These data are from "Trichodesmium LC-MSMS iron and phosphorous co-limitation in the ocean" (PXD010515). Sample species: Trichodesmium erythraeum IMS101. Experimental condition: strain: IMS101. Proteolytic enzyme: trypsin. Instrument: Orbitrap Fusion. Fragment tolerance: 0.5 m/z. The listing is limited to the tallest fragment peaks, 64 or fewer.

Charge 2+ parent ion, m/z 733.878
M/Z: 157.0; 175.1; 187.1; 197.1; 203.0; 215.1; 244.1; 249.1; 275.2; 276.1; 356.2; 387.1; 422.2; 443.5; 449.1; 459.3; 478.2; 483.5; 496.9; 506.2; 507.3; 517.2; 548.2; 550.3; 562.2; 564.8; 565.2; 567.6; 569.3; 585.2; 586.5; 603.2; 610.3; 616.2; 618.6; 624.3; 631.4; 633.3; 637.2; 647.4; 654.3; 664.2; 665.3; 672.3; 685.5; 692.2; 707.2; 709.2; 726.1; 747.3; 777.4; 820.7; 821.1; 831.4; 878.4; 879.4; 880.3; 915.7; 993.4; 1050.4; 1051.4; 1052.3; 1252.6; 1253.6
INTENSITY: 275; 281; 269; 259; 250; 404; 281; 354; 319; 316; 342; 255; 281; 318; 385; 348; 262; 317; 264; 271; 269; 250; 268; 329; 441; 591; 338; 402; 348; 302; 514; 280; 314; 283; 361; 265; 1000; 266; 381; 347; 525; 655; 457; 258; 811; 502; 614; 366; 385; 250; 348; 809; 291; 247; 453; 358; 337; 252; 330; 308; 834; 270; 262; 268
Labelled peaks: y2 +QK 275.2 | y3 +F 422.2 | y4 +Q 550.3 | y5 +N 664.2 | y6 +L 777.4 | y7 +T 878.4 | y8 +D 993.4 | y9 +G 1050.4 | y11 +TT 1252.6 | b2 +IT 215.1 | b2-H2O 197.1 | b7-H2O 672.3 | a2 187.1
Peptide: ITTTGDTLNQFQK (99%)
Mods: none | Formula: C63H103N17O23 | Taxon: Trichodesmium erythraeum